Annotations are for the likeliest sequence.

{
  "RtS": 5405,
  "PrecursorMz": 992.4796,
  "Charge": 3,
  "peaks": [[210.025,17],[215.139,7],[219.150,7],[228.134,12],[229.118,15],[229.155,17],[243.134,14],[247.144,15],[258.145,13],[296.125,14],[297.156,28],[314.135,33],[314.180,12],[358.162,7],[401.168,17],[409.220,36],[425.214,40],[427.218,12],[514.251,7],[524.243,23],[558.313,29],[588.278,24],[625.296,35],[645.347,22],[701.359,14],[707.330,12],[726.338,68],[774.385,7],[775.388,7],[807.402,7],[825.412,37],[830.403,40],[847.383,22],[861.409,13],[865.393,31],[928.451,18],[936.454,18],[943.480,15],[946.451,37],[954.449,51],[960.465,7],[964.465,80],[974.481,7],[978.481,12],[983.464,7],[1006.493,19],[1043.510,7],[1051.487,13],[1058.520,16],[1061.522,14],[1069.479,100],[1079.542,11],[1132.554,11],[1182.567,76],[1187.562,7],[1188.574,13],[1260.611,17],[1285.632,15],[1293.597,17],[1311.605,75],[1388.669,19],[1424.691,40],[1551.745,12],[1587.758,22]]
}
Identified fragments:
409.220,y3
524.243,y4
625.296,y5
726.338,y6
825.412,y7
954.449,y8
1069.479,y9
1182.567,y10
1311.605,y11
1424.691,y12
1587.758,y13
1006.493,y17²⁺
258.145,b3
865.393,b8
964.465,b9
1061.522,b10
1132.554,b11
1260.611,b12
1388.669,b13
1551.745,b14
807.402,y7-H2O
936.454,y8-H2O
1293.597,y11-H2O
847.383,b8-H2O
946.451,b9-H2O
1043.510,b10-H2O
215.139,LE-CO internal
219.150,VF-CO internal
229.118,EV internal
243.134,LE internal
247.144,VF internal
297.156,PAQ internal
358.162,EEV internal
425.214,PAQQ internal
588.278,PAQQY internal
701.359,PAQQYL internal
ID: TGVFTTEEVPAQQYLEIDEVTTDSFR
Chance of being right: 99%
Competing matches: nothing close
Elemental formula: C131H199N31O48
Monoisotopic mass: 2974.4084 Da
Mass error: +2.9 ppm
Share of listed intensity explained: 72%
Source protein: Collagen alpha-1(XIV) chain (COL14A1, Q05707)
Protein's organism: Homo sapiens
Measured neutral mass: 2974.417 Da
Residues the ladder does not order: T1-V3, F4-E8, S24-R26

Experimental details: Sampled organism(s): Homo sapiens. The sample: material: lung tissue; clinical group: adjacent non-malignant lung tissue; method: nanoLC-MS/MS, Q Exactive Plus, data-dependent, label-free. Fragmentation: HCD.